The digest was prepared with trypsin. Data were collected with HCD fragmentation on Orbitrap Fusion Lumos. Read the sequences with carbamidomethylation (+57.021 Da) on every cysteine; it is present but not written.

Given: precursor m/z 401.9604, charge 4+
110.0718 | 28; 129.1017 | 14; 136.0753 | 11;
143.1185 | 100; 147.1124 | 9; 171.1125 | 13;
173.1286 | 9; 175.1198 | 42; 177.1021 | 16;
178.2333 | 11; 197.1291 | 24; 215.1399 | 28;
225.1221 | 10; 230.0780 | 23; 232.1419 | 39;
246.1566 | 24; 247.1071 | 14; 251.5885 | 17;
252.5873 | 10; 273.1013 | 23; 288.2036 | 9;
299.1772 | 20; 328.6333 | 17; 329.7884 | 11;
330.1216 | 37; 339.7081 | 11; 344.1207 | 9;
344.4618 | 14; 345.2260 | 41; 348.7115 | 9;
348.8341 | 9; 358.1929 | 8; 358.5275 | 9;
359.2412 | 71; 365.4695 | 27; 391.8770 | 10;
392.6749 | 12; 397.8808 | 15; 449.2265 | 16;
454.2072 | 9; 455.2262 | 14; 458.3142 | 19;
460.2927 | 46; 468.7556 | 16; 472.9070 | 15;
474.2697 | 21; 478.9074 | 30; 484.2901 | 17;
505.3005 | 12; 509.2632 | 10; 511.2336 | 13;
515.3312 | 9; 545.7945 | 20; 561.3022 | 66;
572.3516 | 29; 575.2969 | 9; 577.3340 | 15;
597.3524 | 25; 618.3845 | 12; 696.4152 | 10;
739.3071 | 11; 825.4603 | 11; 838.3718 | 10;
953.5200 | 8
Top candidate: GLAGDTHQEVHTALR
Confidence in the match: 0.99
Also possible: none found
Formula: C67H109N23O23; Precursor error: +3.6 ppm; Share of listed intensity explained: 39%; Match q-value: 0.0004; Stretches of unproven order: G1-L2
Peaks accounted for: 143.12 (a2); 359.24 (y3); 460.29 (y4); 175.12 (y1); 478.91 (y13+++); 110.07 (imm H); 597.35 (y5); 545.79 (y9++); 299.18 (b4); 468.76 (y8-NH3++); 397.88 (y10+++); 455.23 (y12+++); 171.11 (b2); 825.46 (y7); 339.71 (y6-H2O++); 696.42 (y6); 288.20 (y2); 348.71 (y6++); 953.52 (y8)